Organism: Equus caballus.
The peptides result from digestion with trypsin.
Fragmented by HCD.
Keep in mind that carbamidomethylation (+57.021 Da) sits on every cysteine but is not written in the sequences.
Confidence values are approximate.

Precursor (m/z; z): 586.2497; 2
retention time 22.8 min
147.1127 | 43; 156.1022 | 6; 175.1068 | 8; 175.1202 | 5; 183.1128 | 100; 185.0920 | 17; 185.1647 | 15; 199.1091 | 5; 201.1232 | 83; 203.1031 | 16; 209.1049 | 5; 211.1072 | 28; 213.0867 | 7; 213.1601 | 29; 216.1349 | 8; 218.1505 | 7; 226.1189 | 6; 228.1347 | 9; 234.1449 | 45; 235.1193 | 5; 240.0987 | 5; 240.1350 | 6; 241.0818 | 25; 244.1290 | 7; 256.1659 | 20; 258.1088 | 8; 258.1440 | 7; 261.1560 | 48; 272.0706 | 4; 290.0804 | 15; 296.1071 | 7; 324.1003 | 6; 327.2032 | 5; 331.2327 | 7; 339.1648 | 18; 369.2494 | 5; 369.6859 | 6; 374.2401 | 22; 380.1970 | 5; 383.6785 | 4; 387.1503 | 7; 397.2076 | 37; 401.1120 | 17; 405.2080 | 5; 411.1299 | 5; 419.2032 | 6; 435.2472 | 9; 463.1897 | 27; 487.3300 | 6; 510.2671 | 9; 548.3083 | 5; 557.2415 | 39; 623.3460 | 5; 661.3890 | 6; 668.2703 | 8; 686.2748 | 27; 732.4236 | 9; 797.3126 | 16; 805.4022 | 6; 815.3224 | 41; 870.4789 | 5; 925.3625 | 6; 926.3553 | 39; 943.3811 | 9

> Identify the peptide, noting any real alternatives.
  EVQEECYSK (99%)

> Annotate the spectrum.
201.1232 a2
234.1449 y2
147.1127 y1
815.3224 y6
926.3553 y7-NH3
557.2415 y4
397.2076 y3
211.1072 b2-H2O
686.2748 y5
463.1897 y7-H2O++
339.1648 b3-H2O
797.3126 y6-H2O
290.0804 int(EC)
943.3811 y7
228.1347 int(VQ)
258.1088 int(QE)
216.1349 y2-H2O
668.2703 y5-H2O
387.1503 int(QEE)
296.1071 int(CY-CO)
925.3625 y7-H2O
324.1003 int(CY)
240.0987 int(QE-H2O)
411.1299 int(CYS)
272.0706 int(EC-H2O)

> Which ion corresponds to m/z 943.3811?
The ion y7 accounts for m/z 943.3811: the last 7 residues (QEECYSK), charge 1+.

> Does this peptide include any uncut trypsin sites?
Missed cleavages: none.